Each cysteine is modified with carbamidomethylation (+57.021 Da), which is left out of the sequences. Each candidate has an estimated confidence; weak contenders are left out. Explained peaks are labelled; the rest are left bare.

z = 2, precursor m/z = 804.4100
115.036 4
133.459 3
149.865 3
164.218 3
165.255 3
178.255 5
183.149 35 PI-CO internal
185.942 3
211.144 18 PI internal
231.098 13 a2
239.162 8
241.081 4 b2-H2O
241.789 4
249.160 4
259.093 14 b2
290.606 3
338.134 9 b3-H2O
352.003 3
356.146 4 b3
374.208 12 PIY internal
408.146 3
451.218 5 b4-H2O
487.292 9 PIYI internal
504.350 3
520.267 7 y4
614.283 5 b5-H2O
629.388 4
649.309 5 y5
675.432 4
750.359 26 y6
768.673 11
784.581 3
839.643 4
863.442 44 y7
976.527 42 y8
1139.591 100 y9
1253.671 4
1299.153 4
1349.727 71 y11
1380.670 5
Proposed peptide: EEPIYIITEYMAK[+8.0142] 99%
Modified residues: a heavy SILAC label on K13
Share of listed intensity explained: 82%
Bond coverage: 8 of 12
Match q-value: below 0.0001
Protein: Tyrosine-protein kinase Lyn (LYN, P07948)
Location: 312-324
Order not fixed by the main ion series: Y10-K13

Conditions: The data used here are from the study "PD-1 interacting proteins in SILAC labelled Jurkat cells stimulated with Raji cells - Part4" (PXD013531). The specimen is from Homo sapiens. Conditions of this sample: strain: Jurkat T cells with heavy-labelled Raji B cells; material: PD-1-OST affinity-purified complexes from cell lysate; extract: Strep-Tactin affinity purification. The peptides come from proteins digested with trypsin. Measurements were performed with Orbitrap Fusion Lumos as the instrument. Fragments with a clear isotope pattern were recalculated as singly charged ions.